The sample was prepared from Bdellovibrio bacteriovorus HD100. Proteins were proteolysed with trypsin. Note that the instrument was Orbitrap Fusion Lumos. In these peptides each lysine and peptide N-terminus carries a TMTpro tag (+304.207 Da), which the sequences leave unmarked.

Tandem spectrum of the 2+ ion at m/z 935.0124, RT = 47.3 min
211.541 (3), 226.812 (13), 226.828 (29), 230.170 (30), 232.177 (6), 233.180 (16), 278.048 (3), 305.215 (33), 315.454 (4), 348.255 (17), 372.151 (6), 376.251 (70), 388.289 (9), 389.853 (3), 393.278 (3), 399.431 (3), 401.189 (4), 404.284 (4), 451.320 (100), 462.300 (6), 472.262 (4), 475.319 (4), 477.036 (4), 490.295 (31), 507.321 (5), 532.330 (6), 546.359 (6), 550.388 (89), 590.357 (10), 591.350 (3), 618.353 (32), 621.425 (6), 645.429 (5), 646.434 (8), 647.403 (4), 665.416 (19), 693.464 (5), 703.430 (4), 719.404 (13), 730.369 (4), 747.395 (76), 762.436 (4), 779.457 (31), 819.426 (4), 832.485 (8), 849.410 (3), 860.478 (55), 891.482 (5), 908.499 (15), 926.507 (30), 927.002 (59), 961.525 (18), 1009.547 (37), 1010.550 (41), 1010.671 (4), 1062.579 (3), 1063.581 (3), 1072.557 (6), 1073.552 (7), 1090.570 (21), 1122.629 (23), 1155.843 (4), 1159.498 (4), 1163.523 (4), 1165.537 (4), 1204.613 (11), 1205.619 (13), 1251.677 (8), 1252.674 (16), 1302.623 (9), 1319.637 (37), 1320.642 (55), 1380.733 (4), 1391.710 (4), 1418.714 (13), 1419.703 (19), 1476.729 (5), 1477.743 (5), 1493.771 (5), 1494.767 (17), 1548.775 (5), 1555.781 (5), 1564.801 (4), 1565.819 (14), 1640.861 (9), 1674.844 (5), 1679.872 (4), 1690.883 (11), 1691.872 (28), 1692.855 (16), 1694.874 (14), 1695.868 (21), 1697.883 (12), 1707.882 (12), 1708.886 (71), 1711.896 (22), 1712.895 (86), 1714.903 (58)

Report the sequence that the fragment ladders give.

Precursor m/z = 935.0124, charge = 2+, neutral mass = 1868.010 Da.

y ladder from the C-terminus, baseline water + proton = 19.018:
y1 451.320: +432.302 = K(+304.21)
y2 550.388: +99.068 = V
y3 665.416: +115.028 = D
y4 779.457: +114.041 = N
y5 908.499: +129.042 = E
y6 1009.547: +101.048 = T
y7 1122.629: +113.082 = L/I
y8 1251.677: +129.048 = E
y10 1493.771: +242.094 = a gap that fits N + Q (order open)
The last y ion falls 375.25 short of MH+, which corresponds to A with the terminal +304.21

b series, read from the N-terminus, starting from a proton (1.007):
b1 376.251: +375.244 = A with the terminal +304.21
b2 490.295: +114.044 = N
b3 618.353: +128.058 = Q
b4 747.395: +129.042 = E
b5 860.478: +113.083 = L/I
b6 961.525: +101.047 = T
b7 1090.570: +129.045 = E
b8 1204.613: +114.043 = N
b9 1319.637: +115.024 = D
b10 1418.714: +99.077 = V
From: last b ion; to: whole peptide (MH+ - H2O); difference: 432.29 = K(+304.21)

The matched peptide reads ANQEITENDVK and has a calculated mass of 1868.014 Da. These steps cannot tell L from I.

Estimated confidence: 0.99
Peak annotations:
tag ion	305.22
a1	348.26
internal NQE	372.15
b1	376.25
y1	451.32
a2	462.30
b2	490.30
y2	550.39
a3	590.36
b3	618.35
y3-H2O	647.40
y3	665.42
a4	719.40
b4-NH3	730.37
b4	747.40
y4-NH3	762.44
y4	779.46
a5	832.49
b5	860.48
y5	908.50
precursor-NH3++	926.51
precursor-NH3++ iso1	927.00
b6	961.53
y6	1009.55
y6 iso1	1010.55
a7	1062.58
a7 iso1	1063.58
b7-H2O	1072.56
b7-NH3	1073.55
b7	1090.57
y7	1122.63
b8	1204.61
b8 iso1	1205.62
y8	1251.68
b9-NH3	1302.62
b9	1319.64
b9 iso1	1320.64
b10	1418.71
y10	1493.77